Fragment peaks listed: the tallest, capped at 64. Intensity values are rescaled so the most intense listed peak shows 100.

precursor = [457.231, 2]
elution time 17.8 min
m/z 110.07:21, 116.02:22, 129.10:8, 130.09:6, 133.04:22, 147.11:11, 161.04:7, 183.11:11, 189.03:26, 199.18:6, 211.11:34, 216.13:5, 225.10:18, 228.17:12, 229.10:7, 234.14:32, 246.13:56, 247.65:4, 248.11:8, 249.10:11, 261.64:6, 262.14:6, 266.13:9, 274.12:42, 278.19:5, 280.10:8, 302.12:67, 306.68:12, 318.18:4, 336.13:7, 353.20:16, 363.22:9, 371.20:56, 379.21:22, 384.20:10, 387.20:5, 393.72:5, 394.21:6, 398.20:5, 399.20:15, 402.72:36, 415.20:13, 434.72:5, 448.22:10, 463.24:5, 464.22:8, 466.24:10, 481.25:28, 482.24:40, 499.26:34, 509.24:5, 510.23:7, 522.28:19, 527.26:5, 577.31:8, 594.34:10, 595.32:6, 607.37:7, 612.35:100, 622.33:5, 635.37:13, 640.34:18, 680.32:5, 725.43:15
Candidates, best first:
1. (+27.99)-C(+57.02)LLQHSK [90%]
Modified residues: formylation on the N-terminus and carbamidomethylation on C1
Molecular formula: C38H64N12O12S
Monoisotopic mass: 912.4487 Da
Cleavages seen: 6 of 6
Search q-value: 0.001
Order not shown by the fragments: none
Identified fragments: 110.07: immonium H, 129.10: y1-H2O, 130.09: y1-NH3, 133.04: immonium C(cam), 147.11: y1, 161.04: a1, 189.03: b1, 216.13: y2-H2O, 225.10: internal-HS, 234.14: y2, 266.13: internal-QH, 274.12: a2, 302.12: b2, 306.68: y5^2, 363.22: y6^2, 371.20: y3, 379.21: internal-LQH, 387.20: a3, 415.20: b3, 448.22: precursor-H2O^2, 466.24: internal-LQHS, 481.25: y4-H2O, 482.24: y4-NH3, 499.26: y4, 594.34: y5-H2O, 595.32: y5-NH3, 612.35: y5, 680.32: b5, 725.43: y6

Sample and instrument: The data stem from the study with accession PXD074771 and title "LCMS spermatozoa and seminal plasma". Organism of origin: Equus caballus. Sample conditions: material: seminal plasma. Cleaved with trypsin. Instrument: Q Exactive HF, HCD.